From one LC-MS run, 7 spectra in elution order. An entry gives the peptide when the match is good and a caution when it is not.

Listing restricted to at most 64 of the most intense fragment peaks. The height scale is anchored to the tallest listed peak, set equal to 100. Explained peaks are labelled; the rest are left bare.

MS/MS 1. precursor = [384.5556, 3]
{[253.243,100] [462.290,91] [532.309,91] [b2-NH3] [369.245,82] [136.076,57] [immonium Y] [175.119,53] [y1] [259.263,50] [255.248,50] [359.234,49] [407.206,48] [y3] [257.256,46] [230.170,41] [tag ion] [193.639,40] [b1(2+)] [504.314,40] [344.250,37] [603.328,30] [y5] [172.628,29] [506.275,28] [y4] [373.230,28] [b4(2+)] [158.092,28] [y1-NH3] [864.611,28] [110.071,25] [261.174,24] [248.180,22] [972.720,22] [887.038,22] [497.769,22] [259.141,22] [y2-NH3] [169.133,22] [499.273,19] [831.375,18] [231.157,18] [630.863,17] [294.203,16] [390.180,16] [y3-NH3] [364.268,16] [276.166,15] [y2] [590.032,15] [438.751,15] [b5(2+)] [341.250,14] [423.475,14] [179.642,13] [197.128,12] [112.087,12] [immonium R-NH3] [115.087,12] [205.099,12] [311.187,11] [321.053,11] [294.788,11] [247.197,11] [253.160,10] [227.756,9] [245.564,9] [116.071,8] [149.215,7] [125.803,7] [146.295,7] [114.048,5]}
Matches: {"(tmt)-RYPVMTR": "confident, 98%"}
PTMs: a TMT 6/10/11-plex tag on the N-terminus; Theoretical neutral mass: 1150.6484 Da; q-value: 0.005

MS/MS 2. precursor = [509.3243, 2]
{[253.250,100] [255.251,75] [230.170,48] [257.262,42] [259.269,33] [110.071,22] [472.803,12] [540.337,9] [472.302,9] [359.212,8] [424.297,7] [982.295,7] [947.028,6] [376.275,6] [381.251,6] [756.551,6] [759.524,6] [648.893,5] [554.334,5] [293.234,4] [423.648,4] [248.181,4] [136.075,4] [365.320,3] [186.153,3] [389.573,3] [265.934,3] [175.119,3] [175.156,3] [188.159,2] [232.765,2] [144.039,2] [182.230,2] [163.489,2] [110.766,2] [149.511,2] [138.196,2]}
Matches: not identified

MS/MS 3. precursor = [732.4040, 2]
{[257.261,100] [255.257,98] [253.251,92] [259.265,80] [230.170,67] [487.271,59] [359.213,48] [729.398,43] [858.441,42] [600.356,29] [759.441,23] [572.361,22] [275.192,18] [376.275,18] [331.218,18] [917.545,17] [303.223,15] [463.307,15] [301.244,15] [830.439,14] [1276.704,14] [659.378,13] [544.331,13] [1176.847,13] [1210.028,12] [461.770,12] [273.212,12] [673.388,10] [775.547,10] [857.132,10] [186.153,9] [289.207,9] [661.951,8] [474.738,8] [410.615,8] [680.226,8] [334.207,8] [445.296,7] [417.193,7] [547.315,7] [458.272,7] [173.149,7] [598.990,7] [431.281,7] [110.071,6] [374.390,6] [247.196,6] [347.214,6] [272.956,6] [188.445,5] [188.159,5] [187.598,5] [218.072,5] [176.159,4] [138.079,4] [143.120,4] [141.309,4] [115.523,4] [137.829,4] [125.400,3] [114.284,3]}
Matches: no reliable match

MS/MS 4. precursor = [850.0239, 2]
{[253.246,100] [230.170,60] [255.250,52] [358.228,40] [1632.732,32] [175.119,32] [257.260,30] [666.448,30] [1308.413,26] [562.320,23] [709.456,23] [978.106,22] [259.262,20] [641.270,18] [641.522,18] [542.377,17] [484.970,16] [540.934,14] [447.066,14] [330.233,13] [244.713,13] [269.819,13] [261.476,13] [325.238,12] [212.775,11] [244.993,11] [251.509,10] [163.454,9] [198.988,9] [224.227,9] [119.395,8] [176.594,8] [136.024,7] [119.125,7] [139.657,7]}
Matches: none found

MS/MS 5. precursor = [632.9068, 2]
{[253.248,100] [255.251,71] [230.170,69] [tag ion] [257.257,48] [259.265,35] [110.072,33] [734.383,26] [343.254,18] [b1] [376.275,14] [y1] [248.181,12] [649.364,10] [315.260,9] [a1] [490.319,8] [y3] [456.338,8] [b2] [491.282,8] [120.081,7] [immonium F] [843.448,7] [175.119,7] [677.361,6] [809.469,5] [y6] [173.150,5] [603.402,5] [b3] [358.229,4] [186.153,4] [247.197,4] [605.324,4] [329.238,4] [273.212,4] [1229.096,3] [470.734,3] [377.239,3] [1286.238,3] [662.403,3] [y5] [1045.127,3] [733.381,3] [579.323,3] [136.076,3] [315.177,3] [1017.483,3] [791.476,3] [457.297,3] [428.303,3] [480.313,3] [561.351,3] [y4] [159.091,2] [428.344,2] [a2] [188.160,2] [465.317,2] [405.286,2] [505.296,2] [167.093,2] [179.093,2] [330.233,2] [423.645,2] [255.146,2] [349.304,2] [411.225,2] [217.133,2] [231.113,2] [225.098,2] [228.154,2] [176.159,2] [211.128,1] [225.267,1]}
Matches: {"(tmt)-LIFTAGGK(tmt)": "probable, 85%"}
PTMs: a TMT 6/10/11-plex tag on the N-terminus and a TMT 6/10/11-plex tag on K8; Theoretical neutral mass: 1263.7957 Da; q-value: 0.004

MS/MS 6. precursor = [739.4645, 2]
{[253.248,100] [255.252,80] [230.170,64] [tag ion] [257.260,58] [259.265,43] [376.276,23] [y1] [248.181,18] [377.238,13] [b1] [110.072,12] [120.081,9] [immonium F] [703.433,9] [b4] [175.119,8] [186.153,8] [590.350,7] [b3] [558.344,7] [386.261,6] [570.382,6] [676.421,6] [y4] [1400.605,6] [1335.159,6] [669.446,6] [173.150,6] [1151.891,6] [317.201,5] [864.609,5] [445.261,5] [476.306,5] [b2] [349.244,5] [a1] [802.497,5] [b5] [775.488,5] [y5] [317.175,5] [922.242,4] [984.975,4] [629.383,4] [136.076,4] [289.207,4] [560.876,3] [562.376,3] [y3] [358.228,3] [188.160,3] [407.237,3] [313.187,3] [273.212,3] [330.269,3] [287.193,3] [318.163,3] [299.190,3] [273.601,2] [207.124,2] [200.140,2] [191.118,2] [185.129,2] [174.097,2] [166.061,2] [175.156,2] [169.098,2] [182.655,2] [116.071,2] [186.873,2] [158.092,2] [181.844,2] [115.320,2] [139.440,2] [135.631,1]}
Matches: {"(tmt)-FVNLVNSVK(tmt)": "probable, 90%"}
PTMs: a TMT 6/10/11-plex tag on the N-terminus and a TMT 6/10/11-plex tag on K9; Theoretical neutral mass: 1476.9070 Da; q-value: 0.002; Taxon: Pisum sativum

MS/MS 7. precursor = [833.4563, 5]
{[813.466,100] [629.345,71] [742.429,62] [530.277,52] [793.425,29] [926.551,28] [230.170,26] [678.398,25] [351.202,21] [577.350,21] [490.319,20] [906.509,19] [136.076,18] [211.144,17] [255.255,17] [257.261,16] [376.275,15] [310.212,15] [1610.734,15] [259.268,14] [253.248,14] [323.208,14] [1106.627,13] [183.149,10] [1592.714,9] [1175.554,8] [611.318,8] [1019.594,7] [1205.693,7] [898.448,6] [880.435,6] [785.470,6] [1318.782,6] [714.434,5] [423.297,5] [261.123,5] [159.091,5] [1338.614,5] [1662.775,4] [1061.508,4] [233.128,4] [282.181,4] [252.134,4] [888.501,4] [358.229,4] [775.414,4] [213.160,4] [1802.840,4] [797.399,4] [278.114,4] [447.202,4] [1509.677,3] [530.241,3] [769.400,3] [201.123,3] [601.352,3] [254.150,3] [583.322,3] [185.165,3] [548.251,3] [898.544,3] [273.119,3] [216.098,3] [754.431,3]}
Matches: unidentified

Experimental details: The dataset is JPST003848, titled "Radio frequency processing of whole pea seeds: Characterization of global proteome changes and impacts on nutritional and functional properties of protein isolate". Origin (species): Lathyrus oleraceus subsp. oleraceus. Sample conditions: material: seed protein isolate. Digestion: trypsin. MS instrument: Q Exactive.